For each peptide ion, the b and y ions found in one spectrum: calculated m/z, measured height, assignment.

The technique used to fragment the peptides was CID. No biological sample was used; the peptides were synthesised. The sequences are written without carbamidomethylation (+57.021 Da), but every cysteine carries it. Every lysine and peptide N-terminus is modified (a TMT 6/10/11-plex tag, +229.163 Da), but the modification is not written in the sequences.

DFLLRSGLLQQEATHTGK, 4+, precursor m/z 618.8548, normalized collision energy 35
MZ=258.155|INT=2 = y5^3
MZ=336.206|INT=10 = y4^2
MZ=345.197|INT=10 = b1
MZ=376.276|INT=14 = y1
MZ=386.729|INT=4 = y5^2
MZ=422.248|INT=9 = y6^2
MZ=433.297|INT=63 = y2
MZ=437.771|INT=6 = b5^2
MZ=481.287|INT=3 = b6^2
MZ=486.769|INT=2 = y7^2
MZ=492.266|INT=6 = b2
MZ=504.617|INT=1 = y12^3
MZ=509.798|INT=3 = b7^2
MZ=533.628|INT=7 = y13^3
MZ=534.345|INT=83 = y3
MZ=550.799|INT=1 = y8^2
MZ=566.340|INT=14 = b8^2
MZ=585.662|INT=3 = y14^3
MZ=605.350|INT=17 = b3
MZ=622.882|INT=13 = b9^2
MZ=623.357|INT=20 = y15^3
MZ=647.025|INT=37 = b15^3
MZ=661.051|INT=1 = y16^3
MZ=671.404|INT=32 = y4
MZ=680.707|INT=70 = b16^3
MZ=686.911|INT=50 = b10^2
MZ=699.715|INT=7 = b17^3
MZ=710.074|INT=13 = y17^3
MZ=718.434|INT=5 = b4
MZ=727.912|INT=2 = y11^2
MZ=750.940|INT=35 = b11^2
MZ=756.423|INT=4 = y12^2
MZ=772.451|INT=25 = y5
MZ=799.939|INT=4 = y13^2
MZ=815.462|INT=100 = b12^2
MZ=843.489|INT=5 = y6
MZ=850.980|INT=84 = b13^2
MZ=874.535|INT=2 = b5
MZ=901.504|INT=97 = b14^2
MZ=970.034|INT=2 = b15^2
MZ=972.531|INT=2 = y7
MZ=1131.672|INT=1 = b8
MZ=1244.756|INT=2 = b9

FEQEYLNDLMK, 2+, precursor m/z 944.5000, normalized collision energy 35
MZ=376.276|INT=44 = y1
MZ=377.239|INT=17 = b1
MZ=481.781|INT=1 = y6^2
MZ=506.281|INT=32 = b2
MZ=507.316|INT=26 = y2
MZ=620.400|INT=97 = y3
MZ=627.834|INT=2 = y8^2
MZ=634.340|INT=16 = b3
MZ=691.863|INT=4 = y9^2
MZ=735.427|INT=30 = y4
MZ=756.384|INT=9 = y10^2
MZ=763.382|INT=75 = b4
MZ=849.470|INT=32 = y5
MZ=926.446|INT=100 = b5
MZ=962.554|INT=23 = y6
MZ=1039.530|INT=34 = b6
MZ=1125.618|INT=38 = y7
MZ=1153.573|INT=16 = b7
MZ=1254.660|INT=13 = y8
MZ=1268.600|INT=95 = b8
MZ=1381.684|INT=24 = b9
MZ=1382.719|INT=33 = y9
MZ=1511.761|INT=21 = y10
MZ=1512.724|INT=33 = b10

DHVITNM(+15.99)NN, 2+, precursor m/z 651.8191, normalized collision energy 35
MZ=247.104|INT=3 = y2
MZ=345.197|INT=6 = b1
MZ=347.708|INT=3 = b4^2
MZ=394.139|INT=8 = y3
MZ=398.232|INT=1 = b5^2
MZ=455.253|INT=7 = b6^2
MZ=479.724|INT=10 = y8^2
MZ=482.256|INT=13 = b2
MZ=508.182|INT=20 = y4
MZ=528.771|INT=39 = b7^2
MZ=581.324|INT=48 = b3
MZ=585.792|INT=54 = b8^2
MZ=609.230|INT=52 = y5
MZ=694.409|INT=100 = b4
MZ=722.314|INT=16 = y6
MZ=795.456|INT=25 = b5
MZ=821.382|INT=5 = y7
MZ=909.499|INT=21 = b6
MZ=958.441|INT=4 = y8
MZ=1056.535|INT=8 = b7

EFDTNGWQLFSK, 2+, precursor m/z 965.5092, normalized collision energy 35
MZ=359.213|INT=16 = b1
MZ=376.276|INT=13 = y1
MZ=463.308|INT=25 = y2
MZ=506.281|INT=13 = b2
MZ=610.376|INT=36 = y3
MZ=621.308|INT=100 = b3
MZ=722.356|INT=10 = b4
MZ=723.460|INT=28 = y4
MZ=836.399|INT=21 = b5
MZ=851.519|INT=24 = y5
MZ=893.420|INT=19 = b6
MZ=1037.598|INT=13 = y6
MZ=1079.500|INT=19 = b7
MZ=1094.620|INT=24 = y7
MZ=1207.558|INT=29 = b8
MZ=1208.662|INT=24 = y8
MZ=1309.710|INT=74 = y9
MZ=1320.642|INT=20 = b9
MZ=1424.737|INT=12 = y10
MZ=1467.711|INT=15 = b10
MZ=1554.743|INT=10 = b11
MZ=1571.806|INT=15 = y11

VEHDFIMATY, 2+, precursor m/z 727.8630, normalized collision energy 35
MZ=283.129|INT=6 = y2
MZ=354.166|INT=2 = y3
MZ=429.221|INT=22 = b5^2
MZ=458.281|INT=1 = b2
MZ=485.206|INT=4 = y4
MZ=485.763|INT=63 = b6^2
MZ=499.226|INT=2 = y8^2
MZ=551.284|INT=67 = b7^2
MZ=563.747|INT=4 = y9^2
MZ=586.802|INT=100 = b8^2
MZ=595.340|INT=2 = b3
MZ=598.291|INT=2 = y5
MZ=637.326|INT=62 = b9^2
MZ=710.367|INT=15 = b4
MZ=857.435|INT=7 = b5
MZ=970.520|INT=28 = b6
MZ=1101.560|INT=11 = b7
MZ=1126.487|INT=1 = y9
MZ=1172.597|INT=9 = b8

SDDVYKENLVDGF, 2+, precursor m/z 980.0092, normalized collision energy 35
MZ=432.229|INT=5 = b2
MZ=547.256|INT=11 = b3
MZ=646.325|INT=2 = b4
MZ=648.348|INT=3 = b7^2
MZ=705.369|INT=8 = b8^2
MZ=706.885|INT=1 = y10^2
MZ=761.911|INT=16 = b9^2
MZ=809.388|INT=2 = b5
MZ=811.445|INT=19 = b10^2
MZ=868.959|INT=100 = b11^2
MZ=897.470|INT=4 = b12^2
MZ=1150.631|INT=1 = y8
MZ=1166.646|INT=2 = b6
MZ=1295.688|INT=1 = b7
MZ=1313.694|INT=2 = y9
MZ=1412.762|INT=7 = y10
MZ=1527.789|INT=3 = y11

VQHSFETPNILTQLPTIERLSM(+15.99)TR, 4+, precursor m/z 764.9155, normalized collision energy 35
MZ=297.682|INT=6 = b3^2
MZ=329.239|INT=3 = b1
MZ=341.198|INT=12 = b4^2
MZ=390.213|INT=1 = y6^2
MZ=414.732|INT=8 = b5^2
MZ=457.297|INT=10 = b2
MZ=479.253|INT=19 = b6^2
MZ=521.284|INT=8 = y13^3
MZ=529.777|INT=31 = b7^2
MZ=578.303|INT=4 = b8^2
MZ=594.356|INT=13 = b3
MZ=610.327|INT=12 = y10^2
MZ=635.325|INT=11 = b9^2
MZ=681.388|INT=6 = b4
MZ=691.867|INT=18 = b10^2
MZ=700.721|INT=11 = y18^3
MZ=730.898|INT=8 = y12^2
MZ=743.735|INT=3 = y19^3
MZ=748.409|INT=4 = b11^2
MZ=781.422|INT=23 = y13^2
MZ=798.933|INT=3 = b12^2
MZ=828.457|INT=4 = b5
MZ=837.964|INT=54 = y14^2
MZ=862.962|INT=3 = b13^2
MZ=867.455|INT=1 = y22^3
MZ=894.506|INT=14 = y15^2
MZ=919.504|INT=4 = b14^2
MZ=951.527|INT=13 = y16^2
MZ=957.499|INT=8 = b6
MZ=968.031|INT=7 = b15^2
MZ=1000.054|INT=100 = y17^2
MZ=1018.554|INT=3 = b16^2
MZ=1050.578|INT=24 = y18^2
MZ=1058.547|INT=17 = b7
MZ=1115.099|INT=18 = y19^2
MZ=1188.633|INT=11 = y20^2
MZ=1232.149|INT=4 = y21^2

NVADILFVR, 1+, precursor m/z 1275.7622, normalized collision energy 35
MZ=421.256|INT=1 = y3
MZ=443.282|INT=5 = b2
MZ=514.319|INT=5 = b3
MZ=534.340|INT=4 = y4
MZ=629.346|INT=54 = b4
MZ=647.424|INT=100 = y5
MZ=742.430|INT=37 = b5
MZ=762.451|INT=7 = y6
MZ=833.488|INT=2 = y7
MZ=855.514|INT=52 = b6
MZ=932.556|INT=4 = y8
MZ=1002.582|INT=66 = b7
MZ=1101.651|INT=57 = b8

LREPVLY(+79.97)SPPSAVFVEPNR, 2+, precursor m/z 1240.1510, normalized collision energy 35
MZ=386.215|INT=18 = y3
MZ=499.355|INT=12 = b2
MZ=515.257|INT=9 = y4
MZ=606.822|INT=1 = y11^2
MZ=614.326|INT=7 = y5
MZ=628.398|INT=28 = b3
MZ=650.338|INT=1 = y12^2
MZ=725.451|INT=3 = b4
MZ=731.389|INT=7 = b10^2
MZ=761.394|INT=26 = y6
MZ=810.423|INT=2 = b12^2
MZ=824.519|INT=23 = b5
MZ=828.395|INT=1 = y14^2
MZ=860.462|INT=16 = y7
MZ=877.929|INT=1 = y15^2
MZ=926.456|INT=2 = y16^2
MZ=931.500|INT=32 = y8
MZ=933.492|INT=5 = b14^2
MZ=937.603|INT=15 = b6
MZ=983.026|INT=4 = b15^2
MZ=990.977|INT=3 = y17^2
MZ=1018.532|INT=10 = y9
MZ=1047.547|INT=9 = b16^2
MZ=1069.028|INT=21 = y18^2
MZ=1096.074|INT=6 = b17^2
MZ=1115.584|INT=13 = y10
MZ=1153.095|INT=20 = b18^2
MZ=1180.633|INT=15 = b7
MZ=1212.637|INT=100 = y11
MZ=1267.665|INT=19 = b8
MZ=1299.669|INT=11 = y12
MZ=1364.718|INT=4 = b9
MZ=1461.770|INT=4 = b10
MZ=1542.699|INT=6 = y13
MZ=1548.802|INT=9 = b11
MZ=1619.840|INT=5 = b12
MZ=1655.783|INT=25 = y14
MZ=1718.908|INT=18 = b13
MZ=1754.851|INT=8 = y15
MZ=1851.904|INT=28 = y16
MZ=1865.976|INT=6 = b14
MZ=1965.045|INT=13 = b15
MZ=1980.947|INT=2 = y17